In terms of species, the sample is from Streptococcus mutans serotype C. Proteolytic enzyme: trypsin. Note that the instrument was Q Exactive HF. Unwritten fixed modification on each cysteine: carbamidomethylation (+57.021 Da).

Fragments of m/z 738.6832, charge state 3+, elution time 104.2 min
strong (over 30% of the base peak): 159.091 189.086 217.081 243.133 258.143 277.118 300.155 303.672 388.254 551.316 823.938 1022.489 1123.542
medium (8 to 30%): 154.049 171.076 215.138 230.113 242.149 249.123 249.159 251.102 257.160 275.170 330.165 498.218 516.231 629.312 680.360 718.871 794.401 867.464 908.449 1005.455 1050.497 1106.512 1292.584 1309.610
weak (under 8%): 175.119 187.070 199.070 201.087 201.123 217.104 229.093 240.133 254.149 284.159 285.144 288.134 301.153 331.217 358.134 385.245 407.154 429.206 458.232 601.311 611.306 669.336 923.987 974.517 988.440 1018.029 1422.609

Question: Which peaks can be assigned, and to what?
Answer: 217.081 -> b2; 159.091 -> immonium W; 189.086 -> a2; 1022.489 -> y8; 300.155 -> IEG internal; 1123.542 -> y9; 277.118 -> FE internal; 551.316 -> y4; 258.143 -> y2-NH3; 388.254 -> y3; 243.133 -> EI internal; 275.170 -> y2; 908.449 -> y7; 794.401 -> y6; 1106.512 -> y9-NH3; 257.160 -> y2-H2O; 1005.455 -> y8-NH3; 249.123 -> FE-CO internal; 1309.610 -> y10; 330.165 -> b3; 680.360 -> y5; 516.231 -> b5; 215.138 -> EI-CO internal; 242.149 -> LQ internal; 1292.584 -> y10-NH3; 498.218 -> b5-H2O; 629.312 -> b6; 288.134 -> WT internal; 611.306 -> b6-H2O; 187.070 -> EG internal; 229.093 -> NN internal; 199.070 -> b2-H2O; 407.154 -> NEY internal; 358.134 -> NNE internal

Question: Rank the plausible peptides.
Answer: SEIEGIFEWTNNNEYLQK, firm

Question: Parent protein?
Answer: Ribonucleoside-diphosphate reductase subunit beta (nrdG, Q8DV43), residues 115 to 132.

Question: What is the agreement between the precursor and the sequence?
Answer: Taking 738.6832 as the calculated m/z, the error equals 0.0 ppm.